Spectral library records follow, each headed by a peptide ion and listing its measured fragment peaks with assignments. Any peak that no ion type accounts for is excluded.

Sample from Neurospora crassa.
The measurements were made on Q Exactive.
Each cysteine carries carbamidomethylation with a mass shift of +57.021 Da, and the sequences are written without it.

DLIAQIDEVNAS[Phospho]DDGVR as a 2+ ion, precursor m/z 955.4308
-----
• 101.072 27.2 immonium Q
• 102.055 27.9 immonium E
• 175.119 69.6 y1+
• 201.124 70.4 a2+
• 229.118 100.0 b2+
• 313.187 21.3 IAQ internal
• 331.209 51.2 y3+
• 342.203 53.6 b3+
• 413.241 23.2 b4+
• 446.237 20.0 y4+
• 815.367 33.4 y8-H3PO4+
• 914.434 16.1 y9-H3PO4+
• 1043.478 16.1 y10-H3PO4+
• 1158.502 35.0 y11-H3PO4+
• 1271.593 17.0 y12-H3PO4+
-----
P(correct): 0.99

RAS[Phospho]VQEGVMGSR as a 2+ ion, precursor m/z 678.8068
-----
• 104.053 4.5 immonium M
• 112.087 7.2 immonium R-NH3
• 157.109 3.9 y1-H2O+
• 158.092 5.2 y1-NH3+
• 175.119 15.7 y1+
• 228.147 7.2 b2+
• 297.167 7.9 b3-H3PO4+
• 302.146 3.9 y3-NH3+
• 396.235 2.9 b4-H3PO4+
• 433.186 3.6 y4-NH3+
• 606.304 7.7 y6+
• 629.821 100.0 precursor-H3PO4++
• 653.333 3.0 b6-H3PO4+
• 809.423 3.1 b8-H3PO4+
• 863.413 2.8 y8+
• 962.473 4.0 y9+
• 1031.494 4.9 y10-H3PO4+
• 1102.533 4.0 y11-H3PO4+
-----
P(correct): 0.99